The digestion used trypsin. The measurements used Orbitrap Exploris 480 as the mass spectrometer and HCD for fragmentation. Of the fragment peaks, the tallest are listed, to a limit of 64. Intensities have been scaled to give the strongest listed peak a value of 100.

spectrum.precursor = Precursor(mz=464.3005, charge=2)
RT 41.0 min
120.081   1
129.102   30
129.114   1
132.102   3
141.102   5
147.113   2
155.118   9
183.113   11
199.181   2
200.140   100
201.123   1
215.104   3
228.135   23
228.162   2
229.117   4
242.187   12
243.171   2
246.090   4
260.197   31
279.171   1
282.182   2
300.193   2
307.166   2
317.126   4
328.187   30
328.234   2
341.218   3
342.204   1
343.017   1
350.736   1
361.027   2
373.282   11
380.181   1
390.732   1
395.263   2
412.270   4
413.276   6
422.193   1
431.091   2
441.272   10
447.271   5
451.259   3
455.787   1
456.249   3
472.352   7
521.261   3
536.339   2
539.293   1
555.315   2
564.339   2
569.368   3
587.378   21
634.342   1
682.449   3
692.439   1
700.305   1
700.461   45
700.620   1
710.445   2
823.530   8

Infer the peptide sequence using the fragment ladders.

In neutral form, the 2+ precursor at m/z 464.3005 has a mass of 926.586 Da.

y series (read from the C-terminus; start 19.018, water plus a proton):
y1 132.102: +113.084 = L/I
y2 260.197: +128.095 = K
y3 373.282: +113.085 = L/I
y4 472.352: +99.070 = V
y5 587.378: +115.026 = D
y6 700.461: +113.083 = L/I
End of the y ladder to MH+: 227.13 = a gap that fits A + R, or L/I + N, or Q + V (order open)

For the b series, read from the N-terminus and start from a proton (1.007):
b2 228.135: +227.128 = a gap that fits A + R, or L/I + N, or Q + V (order open)
b3 341.218: +113.083 = L/I
b4 456.249: +115.031 = D
b5 555.315: +99.066 = V
Spacing between the final b ion and MH+ minus water: 354.27 = residues not identified by this step

These steps get as far as (227.128 Da)LDVLKL, leaving the gaps open. L stands for leucine or isoleucine, which have the same mass.

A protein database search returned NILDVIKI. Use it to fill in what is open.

227.128: NI, 227.127 by calculation
Calculated mass 926.580 Da; observed 926.586 Da.

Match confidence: 0.99
Explained peaks:
| m/z | ion |
|---|---|
| 132.102 | y_1 |
| 260.197 | y_2 |
| 373.282 | y_3 |
| 472.352 | y_4 |
| 587.378 | y_5 |
| 700.461 | y_6 |
| 350.736 | y_6(2+) |
| 228.135 | b_2 |
| 341.218 | b_3 |
| 456.249 | b_4 |
| 555.315 | b_5 |
| 242.187 | y_2-H2O |
| 243.171 | y_2-NH3 |
| 569.368 | y_5-H2O |
| 682.449 | y_6-H2O |
| 200.140 | a_2 |
| 455.787 | parent-NH3(2+) |
| 201.123 | int. LD-CO |
| 215.104 | int. DV |
| 229.117 | int. LD |
| 328.187 | int. LDV |
| 342.204 | int. ILD |
| 441.272 | int. ILDV |